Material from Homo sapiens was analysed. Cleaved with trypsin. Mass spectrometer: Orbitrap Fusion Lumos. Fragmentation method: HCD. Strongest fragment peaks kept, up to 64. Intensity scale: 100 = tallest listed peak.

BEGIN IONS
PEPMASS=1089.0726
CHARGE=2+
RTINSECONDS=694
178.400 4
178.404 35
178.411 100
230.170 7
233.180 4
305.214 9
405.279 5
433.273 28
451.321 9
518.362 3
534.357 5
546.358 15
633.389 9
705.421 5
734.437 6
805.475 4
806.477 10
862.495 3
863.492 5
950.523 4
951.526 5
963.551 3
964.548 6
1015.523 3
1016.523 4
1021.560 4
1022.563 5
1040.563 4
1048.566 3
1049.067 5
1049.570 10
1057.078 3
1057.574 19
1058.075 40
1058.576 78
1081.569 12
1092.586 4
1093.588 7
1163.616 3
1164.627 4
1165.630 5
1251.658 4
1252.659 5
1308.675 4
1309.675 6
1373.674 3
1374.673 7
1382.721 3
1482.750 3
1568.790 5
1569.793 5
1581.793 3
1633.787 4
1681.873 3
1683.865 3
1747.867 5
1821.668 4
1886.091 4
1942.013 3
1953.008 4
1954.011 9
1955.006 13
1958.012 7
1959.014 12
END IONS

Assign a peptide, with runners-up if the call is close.
1. (tmtpro)-QISTAGTEASGTGNM(ox)K(tmtpro) (firm)

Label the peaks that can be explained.
305.214,tag ion
405.279,a1
433.273,b1
451.321,y1
518.362,a2
534.357,y2-CH4SO
546.358,b2
633.389,b3
705.421,y4-CH4SO
734.437,b4
805.475,b5
862.495,b6
863.492,y6-CH4SO
950.523,y7-CH4SO
951.526,y7-CH4SO iso1
963.551,b7
1021.560,y8-CH4SO
1057.078,p-CH4SO^2
1092.586,b8
1163.616,b9
1164.627,b9 iso1
1165.630,b9 iso2
1251.658,y10-CH4SO
1252.659,y10-CH4SO iso1
1308.675,y11-CH4SO
1309.675,y11-CH4SO iso1

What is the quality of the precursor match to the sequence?
m/z calculated: 1089.0718. Resulting error: +0.7 ppm.

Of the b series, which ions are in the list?
b1, b2, b3, b4, b5, b6, b7, b8 and b9.

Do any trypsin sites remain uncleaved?
No site was missed.